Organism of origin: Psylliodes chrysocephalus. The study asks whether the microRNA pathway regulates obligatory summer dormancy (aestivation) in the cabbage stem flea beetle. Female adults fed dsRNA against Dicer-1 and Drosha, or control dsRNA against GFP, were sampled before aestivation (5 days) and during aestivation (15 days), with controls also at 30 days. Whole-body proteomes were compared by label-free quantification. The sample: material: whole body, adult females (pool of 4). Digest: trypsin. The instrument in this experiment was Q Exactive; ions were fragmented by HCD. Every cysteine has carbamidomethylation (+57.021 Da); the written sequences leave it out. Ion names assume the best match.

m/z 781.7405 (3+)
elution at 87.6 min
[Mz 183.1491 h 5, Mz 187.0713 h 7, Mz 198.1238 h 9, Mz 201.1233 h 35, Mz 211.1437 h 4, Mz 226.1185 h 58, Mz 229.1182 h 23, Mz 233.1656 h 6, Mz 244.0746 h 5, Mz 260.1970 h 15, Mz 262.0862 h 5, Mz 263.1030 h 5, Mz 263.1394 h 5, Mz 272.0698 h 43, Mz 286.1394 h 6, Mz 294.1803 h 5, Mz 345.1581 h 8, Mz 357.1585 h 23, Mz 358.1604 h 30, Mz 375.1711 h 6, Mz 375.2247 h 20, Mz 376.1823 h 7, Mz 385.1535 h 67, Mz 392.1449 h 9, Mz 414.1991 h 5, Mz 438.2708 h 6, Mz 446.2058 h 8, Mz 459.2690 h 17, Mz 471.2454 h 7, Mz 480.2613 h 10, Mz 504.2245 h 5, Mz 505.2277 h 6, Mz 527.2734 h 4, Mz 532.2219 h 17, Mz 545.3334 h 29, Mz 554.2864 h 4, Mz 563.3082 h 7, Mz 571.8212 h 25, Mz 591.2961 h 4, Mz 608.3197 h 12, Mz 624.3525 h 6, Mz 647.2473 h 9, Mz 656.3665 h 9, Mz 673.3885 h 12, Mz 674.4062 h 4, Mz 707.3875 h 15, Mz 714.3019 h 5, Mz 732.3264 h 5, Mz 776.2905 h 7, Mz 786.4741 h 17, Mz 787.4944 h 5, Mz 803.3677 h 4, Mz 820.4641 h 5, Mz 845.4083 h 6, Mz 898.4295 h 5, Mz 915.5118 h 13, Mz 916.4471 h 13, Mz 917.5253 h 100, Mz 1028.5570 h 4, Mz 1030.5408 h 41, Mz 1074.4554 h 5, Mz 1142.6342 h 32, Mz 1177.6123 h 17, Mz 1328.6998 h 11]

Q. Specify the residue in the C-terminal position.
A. The residue is lysine (K).

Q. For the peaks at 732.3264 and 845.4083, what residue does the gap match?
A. The distance between the peaks is 113.0819, which fits the residue mass of leucine or isoleucine (L/I), 113.0841.

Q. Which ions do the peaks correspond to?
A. 294.1803 is y2; 480.2613 is y3; 608.3197 is y4; 707.3875 is y5; 820.4641 is y6; 917.5253 is y7; 459.2690 is y7++; 1142.6342 is y9; 571.8212 is y9++; 1328.6998 is y11; 229.1182 is b2; 358.1604 is b3; 471.2454 is b4; 732.3264 is b6; 845.4083 is b7; 916.4471 is b8; 591.2961 is y4-NH3; 1028.5570 is y8-NH3; 563.3082 is y9-NH3++; 554.2864 is b5-H2O; 898.4295 is b8-H2O; 201.1233 is a2; 183.1491 is PI-CO internal; 187.0713 is GE internal; 198.1238 is PQ-CO internal; 211.1437 is PI internal; 226.1185 is PQ internal; 244.0746 is TC-H2O internal; 262.0862 is TC internal; 286.1394 is VGE internal; 345.1581 is CLA internal; 357.1585 is LTC-H2O internal; 375.1711 is LTC internal; 438.2708 is QPIV internal; 446.2058 is TCLA internal; 624.3525 is PIVQW internal

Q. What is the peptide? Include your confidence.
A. DLELTCLAVGEPQPIVQWFK 0.99

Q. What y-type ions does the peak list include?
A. y2, y3, y4, y5, y6, y7, y9 and y11.

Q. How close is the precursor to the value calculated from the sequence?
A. m/z calculated: 781.7400. Resulting error: +0.7 ppm.

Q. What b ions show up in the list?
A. b2, b3, b4, b6, b7 and b8.

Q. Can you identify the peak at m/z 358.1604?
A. Ion b3 is the peak at m/z 358.1604: the first 3 residues (DLE), charge 1+.